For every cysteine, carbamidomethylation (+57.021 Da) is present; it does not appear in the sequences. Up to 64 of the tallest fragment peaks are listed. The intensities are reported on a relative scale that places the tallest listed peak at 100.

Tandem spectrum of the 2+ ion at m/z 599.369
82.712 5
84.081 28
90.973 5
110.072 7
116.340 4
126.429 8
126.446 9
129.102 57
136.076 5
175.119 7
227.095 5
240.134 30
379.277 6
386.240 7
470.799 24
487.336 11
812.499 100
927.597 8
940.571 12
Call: KEKPLDALKR (confidence 90%)
Formula: C53H96N16O15; Calculated mass: 1196.7241 Da; Explained intensity: 61%; Cleavages seen: 4 of 9; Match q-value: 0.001; Observed mass: 1196.723 Da
Peak assignments:
y1: 175.119
y4: 487.336
y7: 812.499
y8^2: 470.799
b3: 386.240
b2-H2O: 240.134
imm K-NH3: 84.081

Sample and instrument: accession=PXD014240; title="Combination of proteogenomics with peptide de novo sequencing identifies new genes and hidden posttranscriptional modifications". Material from Sordaria macrospora was analysed. The sample: strain: R19027 (wild type); genotype: wild type; genome: PRJNA391581; material: mycelium; time: 7 days; medium: BMM liquid medium; method: trypsin digestion, pH 8. Protein cleavage by trypsin.